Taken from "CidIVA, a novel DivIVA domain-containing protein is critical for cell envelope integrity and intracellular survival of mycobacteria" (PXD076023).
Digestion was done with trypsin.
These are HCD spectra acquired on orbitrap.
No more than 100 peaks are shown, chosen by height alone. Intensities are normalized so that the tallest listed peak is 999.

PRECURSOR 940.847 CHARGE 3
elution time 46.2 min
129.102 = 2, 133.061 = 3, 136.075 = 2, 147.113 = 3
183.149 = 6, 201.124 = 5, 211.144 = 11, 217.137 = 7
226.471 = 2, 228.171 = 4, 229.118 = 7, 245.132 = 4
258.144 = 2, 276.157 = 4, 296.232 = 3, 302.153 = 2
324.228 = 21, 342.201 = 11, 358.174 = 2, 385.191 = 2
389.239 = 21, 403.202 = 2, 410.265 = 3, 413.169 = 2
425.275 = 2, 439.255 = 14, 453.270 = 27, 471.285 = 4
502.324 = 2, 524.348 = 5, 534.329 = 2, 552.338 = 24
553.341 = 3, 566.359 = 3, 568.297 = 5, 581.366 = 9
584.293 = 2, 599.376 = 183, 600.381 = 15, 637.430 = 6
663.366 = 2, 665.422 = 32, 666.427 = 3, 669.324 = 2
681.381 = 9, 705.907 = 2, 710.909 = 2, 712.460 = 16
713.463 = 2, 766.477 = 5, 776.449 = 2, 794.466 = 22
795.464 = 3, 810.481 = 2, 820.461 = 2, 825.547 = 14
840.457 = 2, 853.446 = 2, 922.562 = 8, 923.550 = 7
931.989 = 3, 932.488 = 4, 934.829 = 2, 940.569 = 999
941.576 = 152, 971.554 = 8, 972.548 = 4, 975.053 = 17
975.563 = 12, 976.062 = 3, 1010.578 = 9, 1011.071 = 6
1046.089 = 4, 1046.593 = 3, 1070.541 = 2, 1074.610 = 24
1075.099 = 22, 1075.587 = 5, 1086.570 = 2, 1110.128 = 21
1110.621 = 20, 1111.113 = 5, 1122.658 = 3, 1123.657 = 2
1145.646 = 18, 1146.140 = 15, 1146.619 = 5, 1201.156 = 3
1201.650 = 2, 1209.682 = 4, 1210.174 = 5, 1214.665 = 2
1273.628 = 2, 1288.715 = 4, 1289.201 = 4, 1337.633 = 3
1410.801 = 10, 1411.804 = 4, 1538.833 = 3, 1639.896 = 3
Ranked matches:
  MLGTQAAGAAPLVTGAPVKDPETIATAIR: 0.99
Chemical formula: C123H210N34O39S
Bonds covered: 15 of 28
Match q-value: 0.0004
Order not fixed by the main ion series: M1-L2, P11-V13, G15-A16, P17-V18, P21-R29
Assignments: 217.14 is a(2); 245.13 is b(2); 258.14 is internal VTG; 302.15 is b(3); 358.17 is internal GTQA; 385.19 is b(4)-H2O; 403.20 is b(4); 584.29 is b(6)-H2O; 705.91 is y(13)(2+); 820.46 is y(16)(2+); 934.83 is precursor-H2O(3+); 971.55 is y(9); 975.05 is y(19)(2+); 975.56 is y(19)(2+) iso1; 976.06 is y(19)(2+) iso2; 1010.58 is y(20)(2+); 1011.07 is y(20)(2+) iso1; 1046.09 is y(21)(2+); 1046.59 is y(21)(2+) iso1; 1074.61 is y(22)(2+); 1086.57 is y(10); 1110.13 is y(23)(2+); 1110.62 is y(23)(2+) iso1; 1111.11 is y(23)(2+) iso2; 1145.65 is y(24)(2+); 1146.14 is y(24)(2+) iso1; 1201.16 is y(25)-NH3(2+); 1201.65 is y(25)-NH3(2+) iso1; 1209.68 is y(25)(2+); 1210.17 is y(25)(2+) iso1; 1214.67 is y(11); 1288.72 is y(27)(2+); 1410.80 is y(13); 1411.80 is y(13) iso1; 1538.83 is y(15); 1639.90 is y(16)